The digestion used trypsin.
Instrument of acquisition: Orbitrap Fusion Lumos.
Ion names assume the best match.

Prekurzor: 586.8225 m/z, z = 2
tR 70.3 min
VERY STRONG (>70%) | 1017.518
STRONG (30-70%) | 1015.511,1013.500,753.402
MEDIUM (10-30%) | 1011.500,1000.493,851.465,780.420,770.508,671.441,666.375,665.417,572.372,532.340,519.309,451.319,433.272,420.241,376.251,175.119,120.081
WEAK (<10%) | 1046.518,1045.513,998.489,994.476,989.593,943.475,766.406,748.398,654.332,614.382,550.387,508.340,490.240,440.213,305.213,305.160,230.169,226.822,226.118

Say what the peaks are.
175.119: y1
654.332: y5
753.402: y6
420.241: b1
519.309: b2
666.375: b3
780.420: b4
305.160: y2-NH3
490.240: y4-NH3
120.081: imm. F
305.213: whole tag

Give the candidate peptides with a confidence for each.
[TMTpro]-DVFNAFR
Chance of being right: 0.99
Probable co-eluting peptide: [TMTpro]-APVVVPAGVDVK[TMTpro]/3 at m/z 587.04, with y1 451.319, y2 550.387, b3 572.372, y3 665.417, b4 671.441, b5 770.508, y7 989.593